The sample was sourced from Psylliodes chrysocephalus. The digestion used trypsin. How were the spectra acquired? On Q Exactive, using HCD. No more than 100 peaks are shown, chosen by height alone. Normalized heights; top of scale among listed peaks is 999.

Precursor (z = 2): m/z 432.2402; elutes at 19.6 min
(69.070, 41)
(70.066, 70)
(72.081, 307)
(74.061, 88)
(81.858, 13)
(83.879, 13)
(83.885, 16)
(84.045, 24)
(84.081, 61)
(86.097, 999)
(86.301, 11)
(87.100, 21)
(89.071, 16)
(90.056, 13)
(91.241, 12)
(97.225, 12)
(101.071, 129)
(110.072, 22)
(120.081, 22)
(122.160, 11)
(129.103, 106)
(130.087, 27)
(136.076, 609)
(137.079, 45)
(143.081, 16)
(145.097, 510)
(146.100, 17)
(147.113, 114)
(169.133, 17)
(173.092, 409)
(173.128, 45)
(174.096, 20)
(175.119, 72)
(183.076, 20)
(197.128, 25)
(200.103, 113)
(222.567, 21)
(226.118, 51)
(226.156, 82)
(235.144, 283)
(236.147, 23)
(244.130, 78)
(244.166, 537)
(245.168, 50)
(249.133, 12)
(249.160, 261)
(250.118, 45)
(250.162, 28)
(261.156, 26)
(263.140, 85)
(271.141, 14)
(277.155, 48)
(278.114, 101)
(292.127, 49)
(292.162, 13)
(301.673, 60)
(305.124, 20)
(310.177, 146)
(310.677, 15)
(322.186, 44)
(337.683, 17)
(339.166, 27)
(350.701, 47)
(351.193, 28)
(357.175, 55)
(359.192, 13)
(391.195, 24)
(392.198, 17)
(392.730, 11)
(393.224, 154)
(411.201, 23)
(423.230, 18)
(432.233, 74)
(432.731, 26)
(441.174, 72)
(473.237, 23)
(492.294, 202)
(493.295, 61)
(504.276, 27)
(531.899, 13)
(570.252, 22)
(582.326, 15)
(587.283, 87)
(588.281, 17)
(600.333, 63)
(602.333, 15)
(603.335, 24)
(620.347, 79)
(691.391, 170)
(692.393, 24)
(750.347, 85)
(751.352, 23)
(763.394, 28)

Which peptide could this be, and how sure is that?
#1 TAAQVAFR | almost certain, 99%

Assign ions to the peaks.
* 175.12 = y1+ +R
* 322.19 = y2+ +F
* 393.22 = y3+ +A
* 492.29 = y4+ +V
* 620.35 = y5+ +Q
* 691.39 = y6+ +A
* 173.09 = b2+ +TA
* 244.13 = b3+ +A
* 337.68 = y6-NH3++
* 226.12 = b3-H2O+
* 74.06 = a1+
* 145.10 = a2+
* 271.14 = int(AAQ)
* 72.08 = imm(V)
* 84.05 = imm(Q-NH3)
* 101.07 = imm(Q)
* 120.08 = imm(F)
* 146.10 = a2+ 13C
* 174.10 = b2+ 13C
* 493.30 = y4+ 13C
* 692.39 = y6+ 13C